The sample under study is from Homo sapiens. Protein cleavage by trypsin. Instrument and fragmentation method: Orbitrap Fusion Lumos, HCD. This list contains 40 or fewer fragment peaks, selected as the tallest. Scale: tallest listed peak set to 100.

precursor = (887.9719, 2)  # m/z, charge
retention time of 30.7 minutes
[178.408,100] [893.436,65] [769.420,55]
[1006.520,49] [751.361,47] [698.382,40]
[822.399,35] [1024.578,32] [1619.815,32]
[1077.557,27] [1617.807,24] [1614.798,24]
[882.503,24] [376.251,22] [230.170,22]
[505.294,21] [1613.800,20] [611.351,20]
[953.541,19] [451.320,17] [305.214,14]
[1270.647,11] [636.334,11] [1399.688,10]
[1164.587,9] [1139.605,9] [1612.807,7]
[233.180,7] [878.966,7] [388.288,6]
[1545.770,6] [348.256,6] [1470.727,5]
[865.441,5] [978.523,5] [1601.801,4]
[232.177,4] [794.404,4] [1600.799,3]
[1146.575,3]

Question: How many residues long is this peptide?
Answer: Residue count: 11.

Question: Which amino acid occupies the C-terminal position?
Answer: Lysine, K.

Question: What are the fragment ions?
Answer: 451.320 y1 +K[TMTpro]; 611.351 y2 +C[Carbamidomethyl]; 698.382 y3 +S; 769.420 y4 +A; 882.503 y5 +I; 953.541 y6 +A; 1024.578 y7 +A; 1139.605 y8 +D; 1270.647 y9 +M; 1399.688 y10 +E; 376.251 b1 +[TMTpro]-A; 505.294 b2 +E; 636.334 b3 +M; 751.361 b4 +D; 822.399 b5 +A; 893.436 b6 +A; 1006.520 b7 +I; 1077.557 b8 +A; 1164.587 b9 +S; 1146.575 b9-H2O; 348.256 a1; 794.404 a5; 865.441 a6; 978.523 a7; 878.966 precursor-H2O(2+); 305.214 whole tag

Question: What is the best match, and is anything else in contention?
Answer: [TMTpro]-AEMDAAIASC[Carbamidomethyl]K[TMTpro], probability 0.99

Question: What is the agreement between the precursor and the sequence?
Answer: Expected m/z 887.9698; deviation +2.4 ppm.

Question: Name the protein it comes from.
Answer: Methylmalonate-semialdehyde/malonate-semialdehyde dehydrogenase [acylating], mitochondrial (ALDH6A1, Q02252), residues 77 to 87.

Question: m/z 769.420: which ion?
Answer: The signal at m/z 769.420 corresponds to y4, namely the last 4 residues (ASCK), charge 1+.

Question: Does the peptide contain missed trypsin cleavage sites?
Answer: No, none.